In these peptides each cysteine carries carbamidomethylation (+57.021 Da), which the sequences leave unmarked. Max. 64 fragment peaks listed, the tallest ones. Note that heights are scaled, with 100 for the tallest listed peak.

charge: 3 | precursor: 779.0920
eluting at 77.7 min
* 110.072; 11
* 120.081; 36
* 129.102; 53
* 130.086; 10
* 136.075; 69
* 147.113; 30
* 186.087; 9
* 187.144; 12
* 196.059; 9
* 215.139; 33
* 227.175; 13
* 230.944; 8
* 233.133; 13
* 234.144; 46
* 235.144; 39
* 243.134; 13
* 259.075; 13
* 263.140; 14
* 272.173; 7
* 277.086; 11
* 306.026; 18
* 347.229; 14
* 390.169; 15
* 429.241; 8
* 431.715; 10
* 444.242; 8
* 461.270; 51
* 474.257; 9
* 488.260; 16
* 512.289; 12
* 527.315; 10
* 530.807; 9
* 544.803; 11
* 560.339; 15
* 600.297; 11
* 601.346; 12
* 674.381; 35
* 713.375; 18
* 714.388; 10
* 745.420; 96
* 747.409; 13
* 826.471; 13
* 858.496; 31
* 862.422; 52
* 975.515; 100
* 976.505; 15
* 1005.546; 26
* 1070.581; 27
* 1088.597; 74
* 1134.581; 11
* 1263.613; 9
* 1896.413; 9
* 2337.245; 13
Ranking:
- YVGEKGIDIIIEM[Oxidation]LANVNLSK - 0.99
Modifications: oxidation on M13 | Chemical formula: C104H175N25O33S | Monoisotopic mass: 2334.2505 Da | Explained intensity: 79% | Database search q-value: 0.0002 | Protein: Quinone oxidoreductase (CRYZ, Q08257) | Location: 212-232 | Protein's organism: Homo sapiens | Residues whose order the peaks leave open: Y1-V2, G3-I7
Annotated peaks: 147.11: y1, 234.14: y2, 347.23: y3, 461.27: y4, 560.34: y5, 674.38: y6, 745.42: y7, 858.50: y8, 1005.55: y9, 1134.58: y10, 263.14: b2, 747.41: b7, 862.42: b8, 431.72: b8++, 975.52: b9, 488.26: b9++, 1088.60: b10, 544.80: b10++, 601.35: b11++, 129.10: y1-H2O, 130.09: y1-NH3, 444.24: y4-NH3, 1070.58: b10-H2O, 235.14: a2, 186.09: int. AN, 215.14: int. IE-CO, 227.18: int. II, 243.13: int. IE, 259.08: int. EM[Oxidation]-H2O, 277.09: int. EM[Oxidation], 390.17: int. IEM[Oxidation], 136.08: Y immonium

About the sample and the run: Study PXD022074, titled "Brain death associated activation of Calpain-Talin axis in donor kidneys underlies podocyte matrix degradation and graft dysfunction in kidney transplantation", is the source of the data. Source organism: Homo sapiens. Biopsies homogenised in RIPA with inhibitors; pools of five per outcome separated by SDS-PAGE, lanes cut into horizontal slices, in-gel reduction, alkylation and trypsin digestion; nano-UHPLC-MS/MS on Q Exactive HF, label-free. The sample: run type: fraction series; material: kidney cortex biopsy, pooled; fraction: gel slice 16. The protease here was trypsin. Spectra from Q Exactive HF.